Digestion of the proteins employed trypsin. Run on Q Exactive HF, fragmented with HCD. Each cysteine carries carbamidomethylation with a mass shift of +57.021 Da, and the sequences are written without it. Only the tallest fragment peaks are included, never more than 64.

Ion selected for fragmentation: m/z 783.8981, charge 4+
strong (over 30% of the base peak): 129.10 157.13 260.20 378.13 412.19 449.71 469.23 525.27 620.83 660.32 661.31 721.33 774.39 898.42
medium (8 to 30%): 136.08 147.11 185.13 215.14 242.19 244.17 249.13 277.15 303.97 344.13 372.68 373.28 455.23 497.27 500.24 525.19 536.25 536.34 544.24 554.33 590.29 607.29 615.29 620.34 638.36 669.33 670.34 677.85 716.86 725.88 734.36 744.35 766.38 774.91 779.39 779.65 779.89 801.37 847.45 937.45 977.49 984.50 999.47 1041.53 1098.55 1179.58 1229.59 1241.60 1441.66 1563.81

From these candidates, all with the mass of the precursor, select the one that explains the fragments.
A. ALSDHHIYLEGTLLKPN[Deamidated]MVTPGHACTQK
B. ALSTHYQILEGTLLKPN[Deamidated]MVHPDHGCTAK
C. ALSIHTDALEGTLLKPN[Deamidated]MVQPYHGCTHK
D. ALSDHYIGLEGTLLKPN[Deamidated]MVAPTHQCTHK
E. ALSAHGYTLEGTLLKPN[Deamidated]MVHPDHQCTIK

The answer is A. The matched b and y ions number 26 for A, 3 for B, 5 for C, 2 for D and 3 for E.

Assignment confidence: 98%
Peak annotations:
  147.11 y_1
  536.25 y_4
  607.29 y_5
  744.35 y_6
  372.68 y_6++
  801.37 y_7
  898.42 y_8
  449.71 y_8++
  999.47 y_9
  500.24 y_9++
  1098.55 y_10
  1229.59 y_11
  615.29 y_11++
  1441.66 y_13
  721.33 y_13++
  977.49 y_18++
  185.13 b_2
  661.31 b_6
  774.39 b_7
  937.45 b_8
  469.23 b_8++
  1179.58 b_10
  590.29 b_10++
  669.33 b_12++
  725.88 b_13++
  1563.81 b_14
  129.10 y_1-H2O
  660.32 b_12-H2O++
  716.86 b_13-H2O++
  157.13 a_2
  244.17 a_3
  779.39 p-H2O++++
  779.65 p-NH3++++
  215.14 internal TL
  242.19 internal LK
  277.15 internal IY
  344.13 internal PN[Deamidated]M
  544.24 internal PN[Deamidated]MVT
  136.08 immonium Y